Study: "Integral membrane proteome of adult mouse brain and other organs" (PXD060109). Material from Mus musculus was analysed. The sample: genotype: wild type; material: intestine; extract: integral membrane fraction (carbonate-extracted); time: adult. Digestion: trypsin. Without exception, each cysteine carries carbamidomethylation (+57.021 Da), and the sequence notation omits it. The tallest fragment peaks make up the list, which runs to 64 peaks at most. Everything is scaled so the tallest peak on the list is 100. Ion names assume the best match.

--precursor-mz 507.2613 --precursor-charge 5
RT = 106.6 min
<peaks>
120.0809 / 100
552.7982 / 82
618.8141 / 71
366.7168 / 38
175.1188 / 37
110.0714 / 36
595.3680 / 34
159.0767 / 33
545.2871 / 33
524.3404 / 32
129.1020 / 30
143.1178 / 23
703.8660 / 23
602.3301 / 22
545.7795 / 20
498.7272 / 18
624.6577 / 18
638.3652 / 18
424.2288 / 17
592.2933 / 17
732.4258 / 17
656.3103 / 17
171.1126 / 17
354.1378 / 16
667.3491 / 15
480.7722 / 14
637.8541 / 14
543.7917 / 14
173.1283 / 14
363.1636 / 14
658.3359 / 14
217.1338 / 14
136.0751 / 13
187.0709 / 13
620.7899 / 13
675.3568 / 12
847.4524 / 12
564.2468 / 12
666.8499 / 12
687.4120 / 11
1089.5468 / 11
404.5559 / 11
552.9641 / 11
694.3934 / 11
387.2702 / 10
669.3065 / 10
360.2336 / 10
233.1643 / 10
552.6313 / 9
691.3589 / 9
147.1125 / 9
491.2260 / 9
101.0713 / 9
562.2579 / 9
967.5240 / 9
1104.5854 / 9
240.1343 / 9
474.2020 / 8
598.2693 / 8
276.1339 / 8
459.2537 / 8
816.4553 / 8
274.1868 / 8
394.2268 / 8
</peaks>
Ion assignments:
y1	175.1188
y2	274.1868
y3	387.2702
y5	595.3680
y6	732.4258
y6++	366.7168
y7	847.4524
y7++	424.2288
y8++	480.7722
y10	1104.5854
y10++	552.7982
y11++	602.3301
y12++	637.8541
y13++	694.3934
y15+++	552.6313
y17+++	624.6577
b3	363.1636
b4	491.2260
b5	562.2579
y10-H2O++	543.7917
b4-NH3	474.2020
b9-H2O++	498.7272
b10-H2O++	564.2468
b11-H2O++	620.7899
b12-H2O++	656.3103
a1	101.0713
int AV-CO	143.1178
int AV	171.1126
int FQ	276.1339
int TDH	354.1378
immonium H	110.0714
immonium F	120.0809
y15+++ 13C	552.9641
Candidates, best first:
1. QSFQAVTDHMLAVGSLDHAHIVR [99%]
Modifications: none
Elemental formula: C110H174N34O33S
Theoretical neutral mass: 2531.2703 Da
Mass error: -0.1 ppm
Matched intensity: 57%
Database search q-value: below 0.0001
From protein: Receptor tyrosine-protein kinase erbB-3 (Erbb3, Q61526)
Stretches of unproven order: Q1-F3, T7-D8, H9-M10, G14-S15, A19-H20